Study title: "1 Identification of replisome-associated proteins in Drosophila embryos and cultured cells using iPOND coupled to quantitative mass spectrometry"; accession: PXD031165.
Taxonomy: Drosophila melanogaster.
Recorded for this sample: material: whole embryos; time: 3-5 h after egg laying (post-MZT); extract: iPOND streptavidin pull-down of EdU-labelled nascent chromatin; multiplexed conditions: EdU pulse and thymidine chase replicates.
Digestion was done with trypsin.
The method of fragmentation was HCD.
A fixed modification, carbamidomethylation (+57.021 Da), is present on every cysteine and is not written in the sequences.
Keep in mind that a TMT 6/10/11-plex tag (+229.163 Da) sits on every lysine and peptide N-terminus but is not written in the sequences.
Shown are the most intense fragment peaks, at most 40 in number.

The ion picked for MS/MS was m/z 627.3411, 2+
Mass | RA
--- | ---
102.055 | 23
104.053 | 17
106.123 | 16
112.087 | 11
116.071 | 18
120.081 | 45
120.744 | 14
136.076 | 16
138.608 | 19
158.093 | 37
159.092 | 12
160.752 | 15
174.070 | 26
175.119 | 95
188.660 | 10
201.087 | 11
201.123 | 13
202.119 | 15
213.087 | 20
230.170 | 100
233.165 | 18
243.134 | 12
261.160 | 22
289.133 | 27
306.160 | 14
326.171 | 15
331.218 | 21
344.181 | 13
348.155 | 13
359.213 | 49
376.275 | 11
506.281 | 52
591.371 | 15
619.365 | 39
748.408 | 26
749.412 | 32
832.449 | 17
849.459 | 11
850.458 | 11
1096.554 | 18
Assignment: EFLETVMR
Confidence: high, 99%
Calculated mass: 1252.6688 Da; Explained intensity: 71%; Bonds covered: 7 of 7; Measured neutral mass: 1252.668 Da
Ions assigned: E immonium = 102.055; M immonium = 104.053; R-NH3 immonium = 112.087; F immonium = 120.081; y1-NH3+ = 158.093; y1+ = 175.119; internal TV = 201.123; intact tag = 230.170; internal FL-CO = 233.165; internal LE = 243.134; internal FL = 261.160; y2-NH3+ = 289.133; y2+ = 306.160; internal LET-H2O = 326.171; a1+ = 331.218; internal LET = 344.181; b1+ = 359.213; b2+ = 506.281; a3+ = 591.371; b3+ = 619.365; b4+ = 748.408; b5+ = 849.459; b5+ M+1 = 850.458